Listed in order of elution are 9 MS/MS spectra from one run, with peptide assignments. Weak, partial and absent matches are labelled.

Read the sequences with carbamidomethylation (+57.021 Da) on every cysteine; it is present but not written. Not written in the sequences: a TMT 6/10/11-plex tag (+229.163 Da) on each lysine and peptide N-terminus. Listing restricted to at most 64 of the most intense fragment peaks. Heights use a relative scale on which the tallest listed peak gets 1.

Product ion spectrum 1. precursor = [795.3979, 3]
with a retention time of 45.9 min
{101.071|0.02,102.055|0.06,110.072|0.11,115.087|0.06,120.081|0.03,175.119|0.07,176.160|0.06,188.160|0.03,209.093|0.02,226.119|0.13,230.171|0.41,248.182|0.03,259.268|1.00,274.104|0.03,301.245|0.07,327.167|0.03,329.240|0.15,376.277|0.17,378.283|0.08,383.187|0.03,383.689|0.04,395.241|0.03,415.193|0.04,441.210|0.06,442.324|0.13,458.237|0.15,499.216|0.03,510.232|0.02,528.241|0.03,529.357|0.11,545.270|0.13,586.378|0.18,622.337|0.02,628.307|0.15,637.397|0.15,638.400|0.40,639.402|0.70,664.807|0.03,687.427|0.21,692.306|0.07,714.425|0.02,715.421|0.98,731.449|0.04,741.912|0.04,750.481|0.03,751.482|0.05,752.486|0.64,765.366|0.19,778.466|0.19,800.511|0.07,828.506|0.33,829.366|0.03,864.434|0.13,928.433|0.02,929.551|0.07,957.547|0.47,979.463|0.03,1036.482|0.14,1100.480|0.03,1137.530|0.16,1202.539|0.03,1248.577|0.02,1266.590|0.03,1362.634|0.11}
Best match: VLSGEIEPQTGDVHM(+15.99)SPGER as its M+1 isotope (confidence 99%)
Marked peaks: 101.071 [immonium Q], 102.055 [immonium E], 110.072 [immonium H], 175.119 [y1], 230.171 [intact tag], 274.104 [int. SGE], 301.245 [a1], 327.167 [int. PQT], 329.240 [b1], 441.210 [y4-NH3], 442.324 [b2], 458.237 [y4], 499.216 [int. PQTGD], 528.241 [y5-NH3], 529.357 [b3], 545.270 [y5], 586.378 [b4], 628.307 [y6-CH4SO], 687.427 [a5], 692.306 [y6], 715.421 [b5], 765.366 [y7-CH4SO], 800.511 [a6], 828.506 [b6], 829.366 [y7], 864.434 [y8-CH4SO], 928.433 [y8], 929.551 [a7], 957.547 [b7], 979.463 [y9-CH4SO], 1036.482 [y10-CH4SO], 1100.480 [y10], 1137.530 [y11-CH4SO]

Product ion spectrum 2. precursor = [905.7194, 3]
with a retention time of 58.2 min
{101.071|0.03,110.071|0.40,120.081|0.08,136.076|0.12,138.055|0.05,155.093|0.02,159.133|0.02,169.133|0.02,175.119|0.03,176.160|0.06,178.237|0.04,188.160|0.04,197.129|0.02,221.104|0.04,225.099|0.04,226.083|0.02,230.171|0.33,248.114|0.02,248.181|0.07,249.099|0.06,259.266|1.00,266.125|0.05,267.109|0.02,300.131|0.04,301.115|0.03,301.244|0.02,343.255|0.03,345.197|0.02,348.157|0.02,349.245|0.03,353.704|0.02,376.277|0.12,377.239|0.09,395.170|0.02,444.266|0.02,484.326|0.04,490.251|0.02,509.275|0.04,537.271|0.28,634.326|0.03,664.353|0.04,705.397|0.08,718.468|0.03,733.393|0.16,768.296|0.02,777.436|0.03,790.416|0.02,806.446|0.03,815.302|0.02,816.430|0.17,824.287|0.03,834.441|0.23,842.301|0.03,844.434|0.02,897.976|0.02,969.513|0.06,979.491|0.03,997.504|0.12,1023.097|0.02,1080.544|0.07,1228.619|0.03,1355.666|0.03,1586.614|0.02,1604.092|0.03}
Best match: FCPVTYM(+15.99)FQHSDSGNNEHQN(+0.98)G (confidence 25%) or FCPVTYM(+15.99)FQHSDSGNN(+0.98)EHQNG (confidence 20%) or FCPVTYM(+15.99)FQHSDSGN(+0.98)NEHQNG (confidence 15%) or FCPVTYM(+15.99)FQHSDSGNNEHQNG as its M+1 isotope (confidence 5%)
A deamidated peptide is hard to tell from a heavier isotope of the unmodified one.
Marked peaks (top candidate): 101.071 [immonium Q], 110.071 [immonium H], 120.081 [immonium F], 136.076 [immonium Y], 230.171 [intact tag], 301.115 [y3-H2O], 349.245 [a1], 377.239 [b1], 395.170 [int. EHQ], 509.275 [a2], 537.271 [b2], 634.326 [b3], 705.397 [a4], 733.393 [b4], 806.446 [a5], 816.430 [b5-H2O], 834.441 [b5], 969.513 [a6], 979.491 [b6-H2O], 997.504 [b6], 1080.544 [b7-CH4SO], 1355.666 [b9-CH4SO]

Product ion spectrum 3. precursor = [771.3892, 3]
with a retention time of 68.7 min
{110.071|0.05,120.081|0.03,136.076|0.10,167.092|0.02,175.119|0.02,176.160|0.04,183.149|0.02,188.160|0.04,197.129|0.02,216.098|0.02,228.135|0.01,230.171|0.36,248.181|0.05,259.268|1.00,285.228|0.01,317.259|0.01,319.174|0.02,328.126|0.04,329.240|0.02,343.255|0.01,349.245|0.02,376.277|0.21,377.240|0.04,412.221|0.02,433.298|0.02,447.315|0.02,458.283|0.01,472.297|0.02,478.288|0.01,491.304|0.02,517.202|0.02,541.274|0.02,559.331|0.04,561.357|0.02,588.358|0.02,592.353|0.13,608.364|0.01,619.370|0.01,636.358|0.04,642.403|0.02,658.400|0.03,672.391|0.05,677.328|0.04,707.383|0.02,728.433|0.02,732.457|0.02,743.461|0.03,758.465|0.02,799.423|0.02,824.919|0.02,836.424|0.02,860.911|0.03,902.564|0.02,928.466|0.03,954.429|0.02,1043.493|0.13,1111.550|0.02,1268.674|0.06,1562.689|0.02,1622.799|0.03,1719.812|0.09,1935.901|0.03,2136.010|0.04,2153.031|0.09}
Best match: FTGTYEDYLREN(+0.98)TDK as its M+1 isotope (confidence 90%)
Marked peaks: 120.081 [immonium F], 136.076 [immonium Y], 230.171 [intact tag], 349.245 [a1], 376.277 [y1], 377.240 [b1], 478.288 [b2], 491.304 [y2], 592.353 [y3], 608.364 [a4], 636.358 [b4], 707.383 [y4], 799.423 [b5], 836.424 [y5], 928.466 [b6], 1043.493 [b7], 1268.674 [y8], 1719.812 [b12], 1935.901 [b14]

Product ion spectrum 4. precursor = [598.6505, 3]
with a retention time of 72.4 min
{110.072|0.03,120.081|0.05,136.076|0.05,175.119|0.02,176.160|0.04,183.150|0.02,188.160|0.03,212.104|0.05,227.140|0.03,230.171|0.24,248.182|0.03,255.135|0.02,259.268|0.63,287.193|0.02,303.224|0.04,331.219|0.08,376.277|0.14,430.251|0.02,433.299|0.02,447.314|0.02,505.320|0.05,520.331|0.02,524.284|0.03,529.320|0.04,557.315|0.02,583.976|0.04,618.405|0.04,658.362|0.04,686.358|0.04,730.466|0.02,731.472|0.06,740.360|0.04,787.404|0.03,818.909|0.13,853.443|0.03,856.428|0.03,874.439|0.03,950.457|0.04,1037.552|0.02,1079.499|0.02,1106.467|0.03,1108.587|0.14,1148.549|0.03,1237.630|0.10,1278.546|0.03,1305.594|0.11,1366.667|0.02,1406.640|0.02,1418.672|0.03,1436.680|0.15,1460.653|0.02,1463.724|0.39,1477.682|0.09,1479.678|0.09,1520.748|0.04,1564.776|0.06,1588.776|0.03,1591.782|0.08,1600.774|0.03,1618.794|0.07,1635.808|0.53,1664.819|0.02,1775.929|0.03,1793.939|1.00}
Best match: unassigned

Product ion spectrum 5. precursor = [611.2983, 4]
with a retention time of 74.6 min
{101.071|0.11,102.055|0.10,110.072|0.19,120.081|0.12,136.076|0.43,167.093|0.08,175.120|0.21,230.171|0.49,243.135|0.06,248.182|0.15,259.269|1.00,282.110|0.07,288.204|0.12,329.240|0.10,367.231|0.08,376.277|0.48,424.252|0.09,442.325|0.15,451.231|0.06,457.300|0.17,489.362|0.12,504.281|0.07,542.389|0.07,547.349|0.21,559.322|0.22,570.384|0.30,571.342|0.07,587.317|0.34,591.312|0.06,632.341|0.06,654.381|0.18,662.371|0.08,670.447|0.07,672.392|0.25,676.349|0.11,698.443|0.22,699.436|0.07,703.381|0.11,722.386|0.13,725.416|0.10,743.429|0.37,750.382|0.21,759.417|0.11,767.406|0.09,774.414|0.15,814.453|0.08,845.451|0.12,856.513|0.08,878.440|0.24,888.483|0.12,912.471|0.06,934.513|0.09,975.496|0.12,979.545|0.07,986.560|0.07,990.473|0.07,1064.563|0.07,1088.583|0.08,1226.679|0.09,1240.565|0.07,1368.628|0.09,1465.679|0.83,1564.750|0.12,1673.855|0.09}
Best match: HGYYQVPQLDAQDMEQLR with a sodium ion in place of a proton (+21.982 Da); the site is not settled (confidence 90%)
Marked peaks: 101.071 [immonium Q], 102.055 [immonium E], 110.072 [immonium H], 136.076 [immonium Y], 175.120 [y1], 230.171 [intact tag], 288.204 [y2], 367.231 [b1], 424.252 [b2], 559.322 [a3], 587.317 [b3], 676.349 [y5], 722.386 [a4], 750.382 [b4], 878.440 [b5], 990.473 [y8], 1240.565 [y10], 1368.628 [y11], 1465.679 [y12], 1564.750 [y13]

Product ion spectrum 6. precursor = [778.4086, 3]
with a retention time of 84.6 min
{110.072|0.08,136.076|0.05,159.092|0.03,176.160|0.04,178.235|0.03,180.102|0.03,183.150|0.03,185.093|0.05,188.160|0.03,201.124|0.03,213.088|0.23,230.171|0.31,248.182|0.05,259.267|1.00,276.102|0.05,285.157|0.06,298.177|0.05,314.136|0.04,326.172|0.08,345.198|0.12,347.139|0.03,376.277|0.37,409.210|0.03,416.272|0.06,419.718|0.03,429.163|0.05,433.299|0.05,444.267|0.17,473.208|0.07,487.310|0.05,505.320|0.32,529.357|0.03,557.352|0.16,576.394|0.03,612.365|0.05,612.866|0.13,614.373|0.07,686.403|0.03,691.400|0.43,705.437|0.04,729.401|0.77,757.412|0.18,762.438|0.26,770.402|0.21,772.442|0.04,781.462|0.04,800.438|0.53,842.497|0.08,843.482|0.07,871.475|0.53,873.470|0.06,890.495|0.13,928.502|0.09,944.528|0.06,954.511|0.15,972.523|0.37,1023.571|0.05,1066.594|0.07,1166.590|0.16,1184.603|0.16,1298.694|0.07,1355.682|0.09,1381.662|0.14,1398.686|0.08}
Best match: DVLGDAATPEIMQAWEK as its M+1 isotope (confidence 90%)
Marked peaks: 159.092 [immonium W], 230.171 [intact tag], 345.198 [b1], 376.277 [y1], 416.272 [a2], 444.267 [b2], 487.310 [y2-H2O], 505.320 [y2], 529.357 [a3], 557.352 [b3], 614.373 [b4], 691.400 [y3], 729.401 [b5], 762.438 [y4], 772.442 [a6], 800.438 [b6], 843.482 [a7], 871.475 [b7], 873.470 [y5-NH3], 890.495 [y5], 944.528 [a8], 954.511 [b8-H2O], 972.523 [b8]

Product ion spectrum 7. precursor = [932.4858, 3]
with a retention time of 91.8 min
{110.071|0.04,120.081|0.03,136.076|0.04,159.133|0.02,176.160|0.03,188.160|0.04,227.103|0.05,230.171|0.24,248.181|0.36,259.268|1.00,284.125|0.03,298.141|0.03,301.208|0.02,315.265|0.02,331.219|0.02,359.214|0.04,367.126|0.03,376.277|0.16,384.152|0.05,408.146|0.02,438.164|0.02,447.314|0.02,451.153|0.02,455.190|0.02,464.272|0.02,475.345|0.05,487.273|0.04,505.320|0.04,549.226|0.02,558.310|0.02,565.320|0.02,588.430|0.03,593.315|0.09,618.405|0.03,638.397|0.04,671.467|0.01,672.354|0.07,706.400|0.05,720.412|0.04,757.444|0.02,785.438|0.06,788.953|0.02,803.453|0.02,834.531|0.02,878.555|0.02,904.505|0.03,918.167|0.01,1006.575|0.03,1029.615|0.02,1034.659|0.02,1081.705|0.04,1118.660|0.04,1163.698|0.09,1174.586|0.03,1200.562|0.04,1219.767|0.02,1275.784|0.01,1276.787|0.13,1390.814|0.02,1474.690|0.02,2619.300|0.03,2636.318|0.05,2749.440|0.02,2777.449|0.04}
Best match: EQANLFYEYEDERFLIEK as its M+1 isotope (confidence 99%)
Marked peaks: 120.081 [immonium F], 136.076 [immonium Y], 230.171 [intact tag], 331.219 [a1], 359.214 [b1], 376.277 [y1], 487.273 [b2], 505.320 [y2], 558.310 [b3], 618.405 [y3], 672.354 [b4], 757.444 [a5], 785.438 [b5], 878.555 [y5], 1034.659 [y6], 1163.698 [y7]

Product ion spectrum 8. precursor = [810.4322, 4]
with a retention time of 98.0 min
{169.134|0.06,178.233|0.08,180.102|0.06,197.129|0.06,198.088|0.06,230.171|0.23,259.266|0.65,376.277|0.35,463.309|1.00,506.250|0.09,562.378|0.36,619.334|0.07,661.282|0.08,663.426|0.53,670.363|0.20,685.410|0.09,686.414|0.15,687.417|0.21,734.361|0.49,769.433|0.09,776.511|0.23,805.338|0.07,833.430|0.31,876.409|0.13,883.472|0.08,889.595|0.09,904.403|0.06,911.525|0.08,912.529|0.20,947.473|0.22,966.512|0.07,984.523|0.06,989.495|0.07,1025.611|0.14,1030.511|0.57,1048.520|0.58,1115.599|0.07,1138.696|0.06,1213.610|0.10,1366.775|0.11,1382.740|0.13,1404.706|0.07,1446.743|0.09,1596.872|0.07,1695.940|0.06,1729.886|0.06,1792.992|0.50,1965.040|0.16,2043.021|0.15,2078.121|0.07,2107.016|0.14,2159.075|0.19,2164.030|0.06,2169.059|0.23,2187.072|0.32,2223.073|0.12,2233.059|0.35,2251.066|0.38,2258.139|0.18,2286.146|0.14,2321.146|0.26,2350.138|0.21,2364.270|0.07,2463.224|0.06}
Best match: EM(+15.99)IDVNTIIGDPVETPDGSVILTVSK plus a sodium ion in place of a proton (+21.982 Da), site not determined (confidence 90%)
Marked peaks: 169.134 [int. PV-CO], 197.129 [int. PV], 230.171 [intact tag], 376.277 [y1], 463.309 [y2], 506.250 [b2], 562.378 [y3], 619.334 [b3], 661.282 [int. PVETPD(+21.98)], 663.426 [y4], 670.363 [b4-CH4SO], 734.361 [b4], 769.433 [b5-CH4SO], 776.511 [y5], 833.430 [b5], 883.472 [b6-CH4SO], 889.595 [y6], 947.473 [b6], 984.523 [b7-CH4SO], 1030.511 [b7-H2O], 1048.520 [b7], 1366.775 [y11], 1382.740 [b11-CH4SO], 1446.743 [b11], 1596.872 [y13], 1695.940 [y14], 1792.992 [y15], 1965.040 [y17], 2043.021 [b17-CH4SO], 2078.121 [y18], 2107.016 [b17], 2164.030 [b18], 2187.072 [b19-CH4SO], 2223.073 [a19], 2233.059 [b19-H2O], 2251.066 [b19], 2286.146 [b20-CH4SO], 2350.138 [b20], 2463.224 [b21]

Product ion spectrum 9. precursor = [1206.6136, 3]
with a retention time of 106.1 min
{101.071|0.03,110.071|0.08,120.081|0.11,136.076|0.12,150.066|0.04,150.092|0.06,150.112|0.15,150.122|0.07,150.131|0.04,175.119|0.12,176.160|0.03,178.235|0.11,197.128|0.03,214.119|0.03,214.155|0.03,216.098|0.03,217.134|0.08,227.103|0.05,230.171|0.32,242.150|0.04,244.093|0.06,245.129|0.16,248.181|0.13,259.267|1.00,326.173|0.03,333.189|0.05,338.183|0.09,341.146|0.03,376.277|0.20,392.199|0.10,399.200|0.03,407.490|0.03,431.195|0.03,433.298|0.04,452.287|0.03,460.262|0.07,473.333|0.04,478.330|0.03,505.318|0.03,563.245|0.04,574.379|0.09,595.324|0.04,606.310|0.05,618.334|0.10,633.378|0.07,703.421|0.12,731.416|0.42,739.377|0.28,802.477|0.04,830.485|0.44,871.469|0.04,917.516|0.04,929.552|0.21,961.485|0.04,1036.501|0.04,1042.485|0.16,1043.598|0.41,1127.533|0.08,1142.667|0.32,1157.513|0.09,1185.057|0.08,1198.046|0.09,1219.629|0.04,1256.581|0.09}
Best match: TETGLVVNVPFFVNEGDTLVVN(+0.98)TSDGSYVSRA as its M+1 isotope (confidence 85%)
Marked peaks: 120.081 [immonium F], 136.076 [immonium Y], 197.128 [int. VP], 214.119 [int. VN], 216.098 [int. NE-CO], 217.134 [int. PF-CO], 230.171 [intact tag], 244.093 [int. NE], 245.129 [int. PF], 333.189 [y3], 392.199 [int. PFF], 460.262 [b2], 595.324 [y5], 618.334 [b4], 703.421 [a5], 731.416 [b5], 739.377 [y7], 830.485 [b6], 929.552 [b7], 1042.485 [y10], 1043.598 [b8], 1142.667 [b9], 1157.513 [y11], 1256.581 [y12]

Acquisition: Sample source (organism): Bacillus subtilis PY79. Sample conditions: strain: PY79; material: mature spores; extract: high pH reversed-phase peptide fraction; fraction: 3. The peptides come from proteins digested with trypsin. What were the spectra measured on? Orbitrap Fusion.